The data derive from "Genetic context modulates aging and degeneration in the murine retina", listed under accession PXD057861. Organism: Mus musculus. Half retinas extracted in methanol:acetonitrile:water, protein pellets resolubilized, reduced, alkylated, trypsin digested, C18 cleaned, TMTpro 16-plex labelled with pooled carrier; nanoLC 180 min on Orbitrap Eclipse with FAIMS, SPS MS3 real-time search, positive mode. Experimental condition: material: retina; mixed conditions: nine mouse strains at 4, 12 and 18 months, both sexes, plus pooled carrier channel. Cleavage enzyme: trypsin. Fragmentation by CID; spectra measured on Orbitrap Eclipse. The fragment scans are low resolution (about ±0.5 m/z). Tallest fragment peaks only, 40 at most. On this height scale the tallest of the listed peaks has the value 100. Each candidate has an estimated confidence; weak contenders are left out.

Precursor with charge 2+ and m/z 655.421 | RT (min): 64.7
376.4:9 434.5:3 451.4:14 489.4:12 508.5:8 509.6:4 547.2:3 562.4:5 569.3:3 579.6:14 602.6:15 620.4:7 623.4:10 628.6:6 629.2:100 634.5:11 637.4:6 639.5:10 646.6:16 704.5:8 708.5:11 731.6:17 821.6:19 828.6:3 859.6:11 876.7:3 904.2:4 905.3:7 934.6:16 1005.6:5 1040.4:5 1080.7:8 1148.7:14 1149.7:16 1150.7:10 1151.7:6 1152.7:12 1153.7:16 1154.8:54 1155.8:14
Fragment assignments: 376.4 (b1); 451.4 (y1); 489.4 (b2); 562.4 (y3-NH3); 579.6 (y3); 646.6 (prec-H2O++); 731.6 (b4); 821.6 (y5); 859.6 (b6); 934.6 (y6)
Possible peptides:
#1 [TMTpro]-ALELGAK[TMTpro]	45%
#2 [TMTpro]-LALEAGK[TMTpro]	15%
Different peptides fit this precursor.